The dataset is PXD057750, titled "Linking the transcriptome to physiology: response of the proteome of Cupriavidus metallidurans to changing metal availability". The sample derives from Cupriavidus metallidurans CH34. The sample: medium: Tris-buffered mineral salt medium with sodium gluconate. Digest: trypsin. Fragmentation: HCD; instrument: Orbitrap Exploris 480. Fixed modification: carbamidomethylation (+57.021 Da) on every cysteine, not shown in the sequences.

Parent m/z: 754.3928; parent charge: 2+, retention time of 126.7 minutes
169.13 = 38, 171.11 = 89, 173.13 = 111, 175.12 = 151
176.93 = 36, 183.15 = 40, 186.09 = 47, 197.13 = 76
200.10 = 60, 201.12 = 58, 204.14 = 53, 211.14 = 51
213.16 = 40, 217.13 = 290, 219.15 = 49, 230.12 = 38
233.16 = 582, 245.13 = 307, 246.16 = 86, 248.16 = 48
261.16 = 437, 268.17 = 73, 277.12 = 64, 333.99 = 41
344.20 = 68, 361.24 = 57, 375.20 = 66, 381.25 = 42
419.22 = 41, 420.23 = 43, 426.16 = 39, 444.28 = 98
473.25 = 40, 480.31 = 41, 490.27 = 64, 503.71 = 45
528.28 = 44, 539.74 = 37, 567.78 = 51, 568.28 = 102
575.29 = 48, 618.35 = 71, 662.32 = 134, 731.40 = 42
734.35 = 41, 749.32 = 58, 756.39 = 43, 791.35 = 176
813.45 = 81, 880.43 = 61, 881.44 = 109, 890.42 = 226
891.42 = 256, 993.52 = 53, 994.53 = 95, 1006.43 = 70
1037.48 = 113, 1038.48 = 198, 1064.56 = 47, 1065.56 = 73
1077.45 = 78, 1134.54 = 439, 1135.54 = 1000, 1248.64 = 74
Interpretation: FLIPFVESAEEAR, 0.99
Calculated mass: 1506.7718 Da
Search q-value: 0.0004
Protein: Alpha-dehydro-beta-deoxy-D-glucarate aldolase (garL, Q1LMW0)
Species: Cupriavidus metallidurans
Measured neutral mass: 1506.771 Da
Peptide ends: one end was not made by the enzyme
Marked peaks:
ion	m/z
y1	175.12
a2	233.16
y2	246.16
b2	261.16
int. PFV	344.20
y3	375.20
y10++	567.78
y5	575.29
b5	618.35
y6	662.32
y7	791.35
y8	890.42
y8 isotope	891.42
y9	1037.48
y10	1134.54